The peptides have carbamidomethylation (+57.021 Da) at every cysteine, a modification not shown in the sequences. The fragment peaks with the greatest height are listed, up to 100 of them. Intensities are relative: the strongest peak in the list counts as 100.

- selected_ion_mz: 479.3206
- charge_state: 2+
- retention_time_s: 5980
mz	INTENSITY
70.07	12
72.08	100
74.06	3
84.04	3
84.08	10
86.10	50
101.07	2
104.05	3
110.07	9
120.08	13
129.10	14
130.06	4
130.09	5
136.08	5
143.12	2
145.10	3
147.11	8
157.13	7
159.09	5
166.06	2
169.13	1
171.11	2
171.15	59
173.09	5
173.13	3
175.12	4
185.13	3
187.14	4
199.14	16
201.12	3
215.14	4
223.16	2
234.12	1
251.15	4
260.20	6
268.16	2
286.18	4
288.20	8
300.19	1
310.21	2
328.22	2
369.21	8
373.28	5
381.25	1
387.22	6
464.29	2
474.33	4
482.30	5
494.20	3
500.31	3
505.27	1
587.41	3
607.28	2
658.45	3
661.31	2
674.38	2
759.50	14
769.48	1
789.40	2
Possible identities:
- VVTALTLLK - 99%
PTMs: none
Monoisotopic mass: 956.6270 Da
Mass error: -0.4 ppm
Explained intensity: 75%
Bond coverage: 7 of 8
Order not shown by the fragments: none
Annotation: 72.08 [imm. V], 171.15 [a2], 86.10 [imm. L/I], 199.14 [b2], 759.50 [y7], 129.10 [y1-18], 84.08 [imm. K-17], 147.11 [y1], 157.13 [int. AL-28], 387.22 [int. TALT], 260.20 [y2], 173.09 [int. TA], 130.09 [y1-17], 373.28 [y3], 215.14 [int. LT], 474.33 [y4], 187.14 [int. LT-28], 286.18 [int. TAL], 173.13 [int. VT-28], 658.45 [y6], 74.06 [imm. T], 587.41 [y5], 145.10 [int. TA-28], 201.12 [int. VT], 185.13 [int. AL], 328.22 [int. LTL], 310.21 [int. LTL-18], 268.16 [int. TAL-18], 300.19 [b3]

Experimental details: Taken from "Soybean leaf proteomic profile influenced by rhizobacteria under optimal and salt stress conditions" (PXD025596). Organism of origin: Glycine max. Experimental condition: material: leaf; setting: growth chamber, vermiculite; time: 28 days after planting. The digestion used trypsin. The measurements were made on Q Exactive HF.